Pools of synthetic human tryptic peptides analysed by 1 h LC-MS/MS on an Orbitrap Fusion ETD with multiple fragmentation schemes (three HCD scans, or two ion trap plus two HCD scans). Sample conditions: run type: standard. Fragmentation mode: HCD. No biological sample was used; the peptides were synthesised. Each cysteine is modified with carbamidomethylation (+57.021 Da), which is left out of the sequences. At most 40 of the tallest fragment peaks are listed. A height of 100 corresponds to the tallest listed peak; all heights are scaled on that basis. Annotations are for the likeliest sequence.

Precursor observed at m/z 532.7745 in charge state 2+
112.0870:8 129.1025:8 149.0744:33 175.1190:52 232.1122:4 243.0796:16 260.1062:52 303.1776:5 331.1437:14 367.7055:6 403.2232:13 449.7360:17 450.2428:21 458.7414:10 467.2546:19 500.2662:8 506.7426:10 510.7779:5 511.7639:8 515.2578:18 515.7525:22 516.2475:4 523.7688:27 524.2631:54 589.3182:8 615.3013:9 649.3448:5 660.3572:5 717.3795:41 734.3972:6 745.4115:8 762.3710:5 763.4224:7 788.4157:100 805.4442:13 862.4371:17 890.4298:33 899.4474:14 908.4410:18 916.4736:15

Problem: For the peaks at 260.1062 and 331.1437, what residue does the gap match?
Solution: The spacing of 71.0375 matches alanine (A), whose residue mass is 71.0371.

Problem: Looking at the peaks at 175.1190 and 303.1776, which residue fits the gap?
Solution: That is a gap of 128.0586, so it matches glutamine (Q) (residue mass 128.0586).

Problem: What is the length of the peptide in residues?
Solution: 9 amino acid residues.

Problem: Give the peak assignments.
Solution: 175.1190 = y1+ | 303.1776 = y2+ | 450.2428 = y3+ | 367.7055 = y6++ | 805.4442 = y7+ | 403.2232 = y7++ | 467.2546 = y8++ | 260.1062 = b2+ | 331.1437 = b3+ | 615.3013 = b6+ | 762.3710 = b7+ | 890.4298 = b8+ | 589.3182 = y4-NH3+ | 660.3572 = y5-NH3+ | 717.3795 = y6-NH3+ | 788.4157 = y7-NH3+ | 916.4736 = y8-NH3+ | 458.7414 = y8-NH3++ | 243.0796 = b2-NH3+ | 232.1122 = a2+ | 862.4371 = a8+ | 523.7688 = p-H2O++ | 524.2631 = p-NH3++ | 112.0870 = imm. R-NH3

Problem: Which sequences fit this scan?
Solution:
  MQAGARFQR - 99%

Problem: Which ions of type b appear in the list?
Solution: b2, b3, b6, b7 and b8.

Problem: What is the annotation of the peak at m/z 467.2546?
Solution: m/z: 467.2546 | Ion: y8++ | Description: the last 8 residues (QAGARFQR), charge 2+

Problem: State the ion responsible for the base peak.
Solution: m/z 788.4157: y7-NH3+, the last 7 residues (AGARFQR), charge 1+ after loss of ammonia.

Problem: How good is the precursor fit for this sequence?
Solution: The calculated value is m/z 532.7745, and the resulting error is -0.1 ppm.